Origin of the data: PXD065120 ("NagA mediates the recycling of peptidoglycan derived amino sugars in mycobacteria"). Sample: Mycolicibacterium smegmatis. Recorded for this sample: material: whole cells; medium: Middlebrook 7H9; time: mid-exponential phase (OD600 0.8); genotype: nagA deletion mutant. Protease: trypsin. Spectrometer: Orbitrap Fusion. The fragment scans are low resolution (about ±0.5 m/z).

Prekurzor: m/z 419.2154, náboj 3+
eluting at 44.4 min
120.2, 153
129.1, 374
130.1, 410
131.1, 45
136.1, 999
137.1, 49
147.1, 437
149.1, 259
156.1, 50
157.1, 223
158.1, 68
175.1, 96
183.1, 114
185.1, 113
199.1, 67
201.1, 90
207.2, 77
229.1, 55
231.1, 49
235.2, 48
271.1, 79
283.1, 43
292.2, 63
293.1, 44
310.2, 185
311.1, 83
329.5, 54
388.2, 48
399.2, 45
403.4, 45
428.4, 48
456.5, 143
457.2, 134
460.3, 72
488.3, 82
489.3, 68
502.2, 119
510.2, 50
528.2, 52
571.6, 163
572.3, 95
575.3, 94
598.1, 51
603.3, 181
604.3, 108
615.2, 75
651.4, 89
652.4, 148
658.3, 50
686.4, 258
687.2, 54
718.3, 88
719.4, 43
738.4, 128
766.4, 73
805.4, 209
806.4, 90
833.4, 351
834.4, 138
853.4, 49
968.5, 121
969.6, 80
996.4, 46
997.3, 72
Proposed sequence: LDDDRLAFYK (very strong, 99%)
Mods: none; Intensity explained: 39%; Cleavages seen: 7 of 9; Taxon: Mycolicibacterium smegmatis
Matched peaks:
120.2, 153 = imm F
129.1, 374 = y1-H2O
130.1, 410 = y1-NH3
131.1, 45 = none
136.1, 999 = imm Y
137.1, 49 = none
147.1, 437 = y1
149.1, 259 = none
156.1, 50 = none
157.1, 223 = none
158.1, 68 = none
175.1, 96 = none
183.1, 114 = none
185.1, 113 = none
199.1, 67 = none
201.1, 90 = a2
207.2, 77 = none
229.1, 55 = b2
231.1, 49 = none
235.2, 48 = none
271.1, 79 = none
283.1, 43 = none
292.2, 63 = y2-H2O
293.1, 44 = none
310.2, 185 = y2
311.1, 83 = none
329.5, 54 = none
388.2, 48 = none
399.2, 45 = y6++
403.4, 45 = none
428.4, 48 = none
456.5, 143 = none
457.2, 134 = y3
460.3, 72 = none
488.3, 82 = none
489.3, 68 = none
502.2, 119 = none
510.2, 50 = y4-H2O
528.2, 52 = y4
571.6, 163 = none
572.3, 95 = none
575.3, 94 = none
598.1, 51 = none
603.3, 181 = none
604.3, 108 = none
615.2, 75 = b5
651.4, 89 = none
652.4, 148 = none
658.3, 50 = none
686.4, 258 = none
687.2, 54 = none
718.3, 88 = none
719.4, 43 = none
738.4, 128 = none
766.4, 73 = none
805.4, 209 = none
806.4, 90 = none
833.4, 351 = none
834.4, 138 = none
853.4, 49 = none
968.5, 121 = none
969.6, 80 = none
996.4, 46 = none
997.3, 72 = none